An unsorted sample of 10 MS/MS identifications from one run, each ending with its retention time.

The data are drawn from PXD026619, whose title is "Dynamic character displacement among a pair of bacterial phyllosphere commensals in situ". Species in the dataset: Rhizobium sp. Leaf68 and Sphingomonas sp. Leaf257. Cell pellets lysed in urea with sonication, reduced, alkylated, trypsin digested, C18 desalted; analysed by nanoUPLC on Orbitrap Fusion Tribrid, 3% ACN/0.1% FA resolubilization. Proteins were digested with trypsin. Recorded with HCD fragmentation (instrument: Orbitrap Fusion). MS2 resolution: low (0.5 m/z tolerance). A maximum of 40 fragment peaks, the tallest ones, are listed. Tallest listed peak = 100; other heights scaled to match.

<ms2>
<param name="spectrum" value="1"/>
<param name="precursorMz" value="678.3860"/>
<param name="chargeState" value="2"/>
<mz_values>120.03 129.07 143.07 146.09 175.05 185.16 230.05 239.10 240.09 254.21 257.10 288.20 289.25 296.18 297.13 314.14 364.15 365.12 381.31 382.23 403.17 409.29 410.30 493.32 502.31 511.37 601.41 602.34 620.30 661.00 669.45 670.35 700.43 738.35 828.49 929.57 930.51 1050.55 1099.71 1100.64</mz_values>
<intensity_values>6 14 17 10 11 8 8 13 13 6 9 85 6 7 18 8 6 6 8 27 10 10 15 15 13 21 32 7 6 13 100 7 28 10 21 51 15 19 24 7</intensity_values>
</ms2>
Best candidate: QQGITQVVVDLR
P(correct): 0.99
Peak identities:
175.05	y(1)
288.20	y(2)
403.17	y(3)
502.31	y(4)
601.41	y(5)
700.43	y(6)
828.49	y(7)
929.57	y(8)
1099.71	y(10)
257.10	b(2)
314.14	b(3)
239.10	b(2)-H2O
240.09	b(2)-NH3
296.18	b(3)-H2O
297.13	b(3)-NH3
409.29	b(4)-H2O
410.30	b(4)-NH3
511.37	b(5)-NH3
738.35	b(7)-NH3
1050.55	b(10)-H2O
669.45	p-H2O²⁺
602.34	y(5) isotope
930.51	y(8) isotope
1100.64	y(10) isotope
Recorded at 69.8 min

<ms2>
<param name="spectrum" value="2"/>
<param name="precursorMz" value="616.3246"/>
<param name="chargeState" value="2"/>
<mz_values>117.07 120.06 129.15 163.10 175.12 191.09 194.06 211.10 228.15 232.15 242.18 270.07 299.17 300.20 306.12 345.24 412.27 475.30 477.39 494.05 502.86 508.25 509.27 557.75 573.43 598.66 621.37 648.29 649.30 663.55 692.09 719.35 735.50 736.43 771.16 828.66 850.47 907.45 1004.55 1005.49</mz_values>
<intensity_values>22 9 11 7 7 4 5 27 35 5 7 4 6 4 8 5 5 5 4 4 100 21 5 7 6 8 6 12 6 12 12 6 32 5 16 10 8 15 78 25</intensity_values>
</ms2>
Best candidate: VQPGDNIYLGR
P(correct): 0.99
Peak identities:
175.12	y(1)
232.15	y(2)
345.24	y(3)
508.25	y(4)
621.37	y(5)
735.50	y(6)
850.47	y(7)
907.45	y(8)
1004.55	y(9)
502.86	y(9)²⁺
228.15	b(2)
557.75	y(10)-H2O²⁺
211.10	b(2)-NH3
509.27	y(4) isotope
736.43	y(6) isotope
1005.49	y(9) isotope
Recorded at 44.5 min

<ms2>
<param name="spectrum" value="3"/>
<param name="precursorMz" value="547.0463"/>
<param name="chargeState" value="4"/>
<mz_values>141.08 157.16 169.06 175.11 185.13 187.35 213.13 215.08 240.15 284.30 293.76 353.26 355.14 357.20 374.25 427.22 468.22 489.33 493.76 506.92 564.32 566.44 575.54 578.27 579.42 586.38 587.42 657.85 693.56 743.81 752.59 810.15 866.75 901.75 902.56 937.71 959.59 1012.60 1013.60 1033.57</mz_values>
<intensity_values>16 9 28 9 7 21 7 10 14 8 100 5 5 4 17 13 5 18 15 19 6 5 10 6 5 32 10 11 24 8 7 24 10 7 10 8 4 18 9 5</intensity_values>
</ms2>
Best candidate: VDPAALDQLLHPTLDPDAKR
P(correct): 0.99
Peak identities:
175.11	y(1)
374.25	y(3)
489.33	y(4)
586.38	y(5)
293.76	y(5)²⁺
1012.60	y(9)
506.92	y(9)²⁺
575.54	y(10)²⁺
752.59	y(13)²⁺
810.15	y(14)²⁺
866.75	y(15)²⁺
937.71	y(17)²⁺
657.85	y(18)³⁺
215.08	b(2)
157.16	y(1)-H2O
357.20	y(3)-NH3
566.44	y(10)-H2O²⁺
355.14	a(4)
1013.60	y(9) isotope
Recorded at 84.7 min

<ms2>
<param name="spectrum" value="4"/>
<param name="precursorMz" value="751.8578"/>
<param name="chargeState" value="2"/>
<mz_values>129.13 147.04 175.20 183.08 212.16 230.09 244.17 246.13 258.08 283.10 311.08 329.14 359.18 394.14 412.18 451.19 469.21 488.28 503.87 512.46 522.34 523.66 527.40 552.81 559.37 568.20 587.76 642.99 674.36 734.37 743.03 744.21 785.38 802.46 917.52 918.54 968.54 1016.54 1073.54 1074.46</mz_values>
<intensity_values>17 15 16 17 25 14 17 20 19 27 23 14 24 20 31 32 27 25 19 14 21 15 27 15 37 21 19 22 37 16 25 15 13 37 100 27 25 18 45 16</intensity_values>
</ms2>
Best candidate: EAGATGVDQDAEIAR
P(correct): 0.99
Peak identities:
175.20	y(1)
246.13	y(2)
359.18	y(3)
488.28	y(4)
559.37	y(5)
674.36	y(6)
802.46	y(7)
917.52	y(8)
1016.54	y(9)
1073.54	y(10)
587.76	y(11)²⁺
258.08	b(3)
329.14	b(4)
785.38	y(7)-NH3
642.99	y(13)-H2O²⁺
183.08	b(2)-H2O
311.08	b(4)-H2O
412.18	b(5)-H2O
469.21	b(6)-H2O
568.20	b(7)-H2O
230.09	a(3)
743.03	p-H2O²⁺
918.54	y(8) isotope
1074.46	y(10) isotope
Recorded at 30.6 min

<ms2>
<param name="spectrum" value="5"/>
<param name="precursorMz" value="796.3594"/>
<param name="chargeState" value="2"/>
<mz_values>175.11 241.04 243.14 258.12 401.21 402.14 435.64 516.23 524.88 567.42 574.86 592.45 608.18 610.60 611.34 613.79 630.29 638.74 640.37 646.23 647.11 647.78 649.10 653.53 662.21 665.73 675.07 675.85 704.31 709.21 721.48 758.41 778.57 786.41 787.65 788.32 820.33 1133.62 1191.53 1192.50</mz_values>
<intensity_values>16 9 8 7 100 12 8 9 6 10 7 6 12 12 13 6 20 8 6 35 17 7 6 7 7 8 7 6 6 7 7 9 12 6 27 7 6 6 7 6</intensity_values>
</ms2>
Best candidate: GGQESGGNFKNDPER
P(correct): 0.99
Peak identities:
175.11	y(1)
401.21	y(3)
630.29	y(5)
758.41	y(6)
1133.62	y(10)
567.42	y(10)²⁺
243.14	b(3)
1191.53	b(12)
516.23	b(6) or y(4)
787.65	p-H2O²⁺
402.14	y(3) isotope
1192.50	b(12) isotope
Recorded at 15.5 min

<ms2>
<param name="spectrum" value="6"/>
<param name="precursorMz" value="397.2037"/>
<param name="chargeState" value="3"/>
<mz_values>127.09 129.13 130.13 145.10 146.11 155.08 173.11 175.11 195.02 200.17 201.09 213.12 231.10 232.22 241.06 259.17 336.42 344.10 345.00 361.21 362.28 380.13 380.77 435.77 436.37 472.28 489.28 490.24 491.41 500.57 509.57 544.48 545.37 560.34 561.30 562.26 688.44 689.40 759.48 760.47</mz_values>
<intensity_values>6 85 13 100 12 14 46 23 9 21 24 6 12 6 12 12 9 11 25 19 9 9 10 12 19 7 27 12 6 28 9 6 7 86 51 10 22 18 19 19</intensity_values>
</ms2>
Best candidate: TAEEAKAQWR
P(correct): 0.99
Peak identities:
175.11	y(1)
361.21	y(2)
489.28	y(3)
560.34	y(4)
688.44	y(5)
345.00	y(5)²⁺
759.48	y(6)
380.13	y(6)²⁺
509.57	y(8)²⁺
173.11	b(2)
472.28	y(3)-NH3
435.77	y(7)-H2O²⁺
155.08	b(2)-H2O
145.10	a(2)
Recorded at 18.1 min

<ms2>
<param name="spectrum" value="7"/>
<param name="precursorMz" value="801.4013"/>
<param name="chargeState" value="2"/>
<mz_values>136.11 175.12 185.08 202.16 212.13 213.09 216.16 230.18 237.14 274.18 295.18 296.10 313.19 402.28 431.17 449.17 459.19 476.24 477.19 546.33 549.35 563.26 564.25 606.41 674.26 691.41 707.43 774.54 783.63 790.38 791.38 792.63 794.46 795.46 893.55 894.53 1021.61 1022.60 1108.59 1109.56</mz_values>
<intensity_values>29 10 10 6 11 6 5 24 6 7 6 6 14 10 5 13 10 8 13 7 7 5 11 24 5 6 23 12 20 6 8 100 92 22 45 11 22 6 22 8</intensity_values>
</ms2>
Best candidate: QTTYSQVSTGFQVR
P(correct): 0.99
Peak identities:
175.12	y(1)
274.18	y(2)
402.28	y(3)
549.35	y(4)
606.41	y(5)
707.43	y(6)
794.46	y(7)
893.55	y(8)
1021.61	y(9)
1108.59	y(10)
230.18	b(2)
212.13	b(2)-H2O
313.19	b(3)-H2O
476.24	b(4)-H2O
477.19	b(4)-NH3
563.26	b(5)-H2O
564.25	b(5)-NH3
691.41	b(6)-H2O
790.38	b(7)-H2O
791.38	b(7)-NH3
202.16	a(2)
792.63	p-H2O²⁺
136.11	imm(Y)
795.46	y(7) isotope
894.53	y(8) isotope
1022.60	y(9) isotope
1109.56	y(10) isotope
Recorded at 49.7 min

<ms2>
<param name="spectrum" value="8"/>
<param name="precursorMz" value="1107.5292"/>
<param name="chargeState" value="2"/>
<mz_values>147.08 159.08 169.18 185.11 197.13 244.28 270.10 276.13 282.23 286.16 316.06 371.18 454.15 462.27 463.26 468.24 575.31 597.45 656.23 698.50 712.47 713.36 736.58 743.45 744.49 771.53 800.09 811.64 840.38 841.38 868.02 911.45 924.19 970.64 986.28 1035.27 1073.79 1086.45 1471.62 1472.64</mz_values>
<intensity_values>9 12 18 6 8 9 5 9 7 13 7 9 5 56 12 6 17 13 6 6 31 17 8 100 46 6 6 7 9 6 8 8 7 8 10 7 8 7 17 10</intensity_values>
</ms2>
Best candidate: TLREPDQAMADAGDPAIWEK
P(correct): 0.99
Peak identities:
147.08	y(1)
276.13	y(2)
462.27	y(3)
575.31	y(4)
743.45	y(6)
986.28	y(9)
371.18	b(3)
597.45	b(5)
712.47	b(6)
840.38	b(7)
911.45	b(8)
1471.62	b(14)
736.58	b(14)²⁺
197.13	b(2)-H2O
159.08	imm(W)
463.26	y(3) isotope
713.36	b(6) isotope
744.49	y(6) isotope
1472.64	b(14) isotope
Recorded at 64.4 min

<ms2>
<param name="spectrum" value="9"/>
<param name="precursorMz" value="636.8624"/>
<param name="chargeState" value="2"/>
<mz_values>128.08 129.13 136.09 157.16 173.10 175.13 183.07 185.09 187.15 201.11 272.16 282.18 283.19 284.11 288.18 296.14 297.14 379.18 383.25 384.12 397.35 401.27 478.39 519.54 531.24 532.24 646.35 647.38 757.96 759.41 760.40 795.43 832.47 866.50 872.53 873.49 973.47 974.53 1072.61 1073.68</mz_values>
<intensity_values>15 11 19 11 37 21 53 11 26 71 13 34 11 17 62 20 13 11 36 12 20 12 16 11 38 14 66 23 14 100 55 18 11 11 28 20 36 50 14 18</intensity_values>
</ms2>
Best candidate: VTVTILDQDLR
P(correct): 0.99
Peak identities:
175.13	y(1)
288.18	y(2)
531.24	y(4)
646.35	y(5)
759.41	y(6)
872.53	y(7)
973.47	y(8)
1072.61	y(9)
201.11	b(2)
401.27	b(4)
157.16	y(1)-H2O
478.39	y(8)-H2O²⁺
183.07	b(2)-H2O
282.18	b(3)-H2O
383.25	b(4)-H2O
173.10	a(2)
272.16	a(3)
384.12	b(4)-H2O isotope
532.24	y(4) isotope
647.38	y(5) isotope
760.40	y(6) isotope
Recorded at 70.9 min

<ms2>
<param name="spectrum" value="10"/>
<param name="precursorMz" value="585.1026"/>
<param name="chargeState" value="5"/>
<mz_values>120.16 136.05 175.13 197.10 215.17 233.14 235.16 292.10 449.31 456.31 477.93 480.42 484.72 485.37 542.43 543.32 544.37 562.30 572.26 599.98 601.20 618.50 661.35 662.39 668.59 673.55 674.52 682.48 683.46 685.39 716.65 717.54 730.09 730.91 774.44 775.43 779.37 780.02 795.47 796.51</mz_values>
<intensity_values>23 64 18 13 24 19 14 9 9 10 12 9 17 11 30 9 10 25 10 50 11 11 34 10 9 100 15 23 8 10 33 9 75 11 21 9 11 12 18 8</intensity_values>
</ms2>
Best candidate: ELSVDRIPYGAYVLFDDGHIVSKGDR
P(correct): 0.99
Peak identities:
175.13	y(1)
562.30	y(5)
661.35	y(6)
774.44	y(7)
542.43	y(10)²⁺
599.98	y(11)²⁺
673.55	y(12)²⁺
730.09	y(13)²⁺
779.37	y(14)²⁺
716.65	b(19)³⁺
795.47	b(7)-H2O
215.17	a(2) or b(4)²⁺
544.37	b(5) or y(5)-H2O
120.16	imm(F)
136.05	imm(Y)
662.39	y(6) isotope
775.43	y(7) isotope
796.51	b(7)-H2O isotope
Recorded at 89.2 min